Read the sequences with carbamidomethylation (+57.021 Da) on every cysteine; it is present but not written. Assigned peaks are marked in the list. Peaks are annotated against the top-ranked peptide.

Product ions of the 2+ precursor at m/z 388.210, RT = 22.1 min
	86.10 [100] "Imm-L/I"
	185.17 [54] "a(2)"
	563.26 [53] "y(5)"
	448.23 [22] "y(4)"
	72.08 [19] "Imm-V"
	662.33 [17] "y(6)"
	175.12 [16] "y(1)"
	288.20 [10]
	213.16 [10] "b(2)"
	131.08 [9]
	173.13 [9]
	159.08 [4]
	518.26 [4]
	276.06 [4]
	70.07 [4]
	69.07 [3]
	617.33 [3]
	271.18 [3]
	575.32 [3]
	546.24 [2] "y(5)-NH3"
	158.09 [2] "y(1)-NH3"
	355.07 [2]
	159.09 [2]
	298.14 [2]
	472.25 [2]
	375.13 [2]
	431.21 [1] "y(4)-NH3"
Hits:
1. LVDAAMR (confidence 0.98)
Mods: none; Molecular formula: C32H58N10O10S; Matched intensity: 82%; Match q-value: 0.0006; Protein: Magnesium transport protein CorA (corA, Q0RSY6); Precursor neutral mass: 774.405 Da; Residues the ladder does not order: A4-M6

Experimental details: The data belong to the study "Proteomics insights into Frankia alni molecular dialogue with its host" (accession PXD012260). Organism(s): Frankia alni ACN14a. Sample conditions: strain: ACN14a. Digestion was done with trypsin. Data were collected on Q Exactive.